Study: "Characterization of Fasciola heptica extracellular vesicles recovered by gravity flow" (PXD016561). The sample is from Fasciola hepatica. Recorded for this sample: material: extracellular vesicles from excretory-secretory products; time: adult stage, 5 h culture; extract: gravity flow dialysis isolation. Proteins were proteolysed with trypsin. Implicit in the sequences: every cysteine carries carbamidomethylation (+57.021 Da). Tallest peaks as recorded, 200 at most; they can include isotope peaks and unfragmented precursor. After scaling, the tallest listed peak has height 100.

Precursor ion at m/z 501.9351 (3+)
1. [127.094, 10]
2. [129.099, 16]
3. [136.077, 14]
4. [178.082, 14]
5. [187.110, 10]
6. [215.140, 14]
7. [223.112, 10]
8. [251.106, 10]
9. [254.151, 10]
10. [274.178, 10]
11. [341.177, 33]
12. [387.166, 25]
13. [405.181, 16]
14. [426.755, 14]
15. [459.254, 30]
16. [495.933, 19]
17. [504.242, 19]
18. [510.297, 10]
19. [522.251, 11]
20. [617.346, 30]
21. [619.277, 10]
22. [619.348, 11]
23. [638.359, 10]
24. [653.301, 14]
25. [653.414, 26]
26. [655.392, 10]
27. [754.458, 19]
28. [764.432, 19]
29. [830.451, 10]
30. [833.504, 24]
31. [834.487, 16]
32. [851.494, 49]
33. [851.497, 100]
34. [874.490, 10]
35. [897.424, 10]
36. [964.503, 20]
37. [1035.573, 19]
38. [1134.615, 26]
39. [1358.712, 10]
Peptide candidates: {"YSVTAMPTFVFIK": 0.90}
Mods: none; Molecular formula: C73H110N14O18S; Calculated monoisotopic mass: 1502.7843 Da; Precursor mass error: -0.6 ppm; Residues the ladder does not order: Y1-S2, V3-A5, F9-K13
Fragment annotation: y7 851.497, y5 653.414, y7-H2O 833.504, y6 754.458, parent-H2O+++ 495.933, b5-H2O 504.242, y9-H2O 1035.573, y7-NH3 834.487, Imm-Y 136.077, b6 653.301, b5 522.251, SV internal 187.110, a2 223.112, b2 251.106